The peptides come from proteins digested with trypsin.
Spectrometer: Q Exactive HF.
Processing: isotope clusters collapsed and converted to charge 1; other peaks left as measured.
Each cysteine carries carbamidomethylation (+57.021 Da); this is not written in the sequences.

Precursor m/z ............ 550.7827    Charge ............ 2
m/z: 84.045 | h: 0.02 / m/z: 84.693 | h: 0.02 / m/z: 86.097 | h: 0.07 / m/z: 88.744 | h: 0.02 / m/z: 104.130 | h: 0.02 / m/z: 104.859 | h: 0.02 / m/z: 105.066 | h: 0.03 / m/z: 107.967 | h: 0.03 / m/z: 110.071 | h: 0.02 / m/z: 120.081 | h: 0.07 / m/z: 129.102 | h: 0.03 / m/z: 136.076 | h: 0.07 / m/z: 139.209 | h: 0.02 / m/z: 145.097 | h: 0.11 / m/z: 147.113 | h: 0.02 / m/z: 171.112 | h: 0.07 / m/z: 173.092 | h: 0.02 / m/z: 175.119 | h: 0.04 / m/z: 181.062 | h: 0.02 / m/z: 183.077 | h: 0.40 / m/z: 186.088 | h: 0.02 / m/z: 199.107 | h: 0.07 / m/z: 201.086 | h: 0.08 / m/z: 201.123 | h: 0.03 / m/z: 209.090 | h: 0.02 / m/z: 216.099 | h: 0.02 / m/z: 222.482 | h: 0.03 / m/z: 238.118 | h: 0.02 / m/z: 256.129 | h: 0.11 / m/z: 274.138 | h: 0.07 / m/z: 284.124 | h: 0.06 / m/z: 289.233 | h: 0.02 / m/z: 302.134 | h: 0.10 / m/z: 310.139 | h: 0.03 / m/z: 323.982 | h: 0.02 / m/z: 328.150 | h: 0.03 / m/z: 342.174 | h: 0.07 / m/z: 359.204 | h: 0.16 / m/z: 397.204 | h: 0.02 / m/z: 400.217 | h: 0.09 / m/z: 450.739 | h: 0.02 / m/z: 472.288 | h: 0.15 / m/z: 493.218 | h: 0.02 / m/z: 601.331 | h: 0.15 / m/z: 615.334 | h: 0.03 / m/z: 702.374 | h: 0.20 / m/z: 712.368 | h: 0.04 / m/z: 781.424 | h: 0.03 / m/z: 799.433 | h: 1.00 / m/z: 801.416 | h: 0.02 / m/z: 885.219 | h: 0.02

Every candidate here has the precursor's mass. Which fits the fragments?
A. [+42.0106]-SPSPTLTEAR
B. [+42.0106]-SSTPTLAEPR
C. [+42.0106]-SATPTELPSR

C, namely [+42.0106]-SATPTELPSR. A count of matched b and y ions gives 1 for A, 1 for B and 10 for C.

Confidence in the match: 0.99
Annotated peaks: 799.433 = y7, 183.077 = b2-H2O, 702.374 = y6, 359.204 = y3, 472.288 = y4, 601.331 = y5, 302.134 = b3, 400.217 = y7^2, 201.086 = b2, 86.097 = L/I immonium, 274.138 = a3, 342.174 = y3-NH3, 199.107 = TP internal, 171.112 = TP-CO internal, 284.124 = b3-H2O, 175.119 = y1, 328.150 = PTE internal, 781.424 = y7-H2O, 310.139 = PTE-H2O internal, 173.092 = a2, 450.739 = y8^2, 84.045 = E-H2O immonium